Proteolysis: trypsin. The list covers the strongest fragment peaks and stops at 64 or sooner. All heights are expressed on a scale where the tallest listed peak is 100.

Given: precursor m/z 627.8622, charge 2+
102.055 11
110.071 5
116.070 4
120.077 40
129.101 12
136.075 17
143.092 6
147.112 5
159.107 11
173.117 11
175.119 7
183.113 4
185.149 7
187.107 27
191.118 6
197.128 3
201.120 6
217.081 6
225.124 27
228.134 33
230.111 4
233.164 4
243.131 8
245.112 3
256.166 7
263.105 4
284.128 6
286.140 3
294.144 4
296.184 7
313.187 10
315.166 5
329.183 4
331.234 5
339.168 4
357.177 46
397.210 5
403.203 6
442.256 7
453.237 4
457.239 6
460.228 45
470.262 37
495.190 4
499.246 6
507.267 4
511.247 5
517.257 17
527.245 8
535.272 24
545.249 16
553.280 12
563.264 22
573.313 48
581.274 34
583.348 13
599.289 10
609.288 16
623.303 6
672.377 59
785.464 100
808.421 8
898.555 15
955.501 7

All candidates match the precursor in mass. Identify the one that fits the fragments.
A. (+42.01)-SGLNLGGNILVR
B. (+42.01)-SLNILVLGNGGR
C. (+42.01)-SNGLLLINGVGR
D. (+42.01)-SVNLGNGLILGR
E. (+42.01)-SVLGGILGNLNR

Candidate B: (+42.01)-SLNILVLGNGGR. The b and y ion matches total 1 for A, 11 for B, 1 for C, 1 for D and 2 for E.

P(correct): 99%
Assignments:
a1 102.055
y1 175.119
b2-H2O 225.124
int. LN 228.134
b2 243.131
a3 329.183
b3-H2O 339.168
b3 357.177
y4 403.203
b4-NH3 453.237
y5 460.228
b4 470.262
y6 573.313
b5 583.348
y7 672.377
y8 785.464
y9 898.555